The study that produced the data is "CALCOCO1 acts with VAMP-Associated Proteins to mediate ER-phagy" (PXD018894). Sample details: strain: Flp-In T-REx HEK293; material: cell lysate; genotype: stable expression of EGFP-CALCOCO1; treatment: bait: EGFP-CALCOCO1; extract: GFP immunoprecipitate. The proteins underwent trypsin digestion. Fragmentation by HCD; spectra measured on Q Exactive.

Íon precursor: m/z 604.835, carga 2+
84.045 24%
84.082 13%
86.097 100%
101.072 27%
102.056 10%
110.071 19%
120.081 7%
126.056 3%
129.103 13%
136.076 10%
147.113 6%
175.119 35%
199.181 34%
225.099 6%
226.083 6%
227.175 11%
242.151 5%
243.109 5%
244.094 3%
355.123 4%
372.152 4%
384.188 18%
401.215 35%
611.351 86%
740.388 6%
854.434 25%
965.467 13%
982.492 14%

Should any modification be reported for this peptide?
No, none to report.

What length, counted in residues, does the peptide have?
A total of 10 residues.

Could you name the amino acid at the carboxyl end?
Arginine [R].

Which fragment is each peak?
y(1) = 175.12; y(3) = 401.22; y(5) = 611.35; y(6) = 740.39; y(7) = 854.43; y(8) = 982.49; b(2) = 227.18; y(3)-NH3 = 384.19; y(8)-NH3 = 965.47; a(2) = 199.18; int. NE-H2O = 226.08; int. LQ = 242.15; int. QN = 243.11; int. NE = 244.09; int. QNE = 372.15; immonium E-H2O = 84.05; immonium L/I = 86.10; immonium Q = 101.07; immonium E = 102.06

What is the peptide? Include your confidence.
ILQNEPLPER
Probability: 0.99

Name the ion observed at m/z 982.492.
The ion y(8) accounts for m/z 982.492: the last 8 residues (QNEPLPER), charge 1+.

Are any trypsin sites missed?
Missed sites: 0.

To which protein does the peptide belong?
Double-stranded RNA-binding protein Staufen homolog 1 (STAU1, O95793), residues 159 to 168.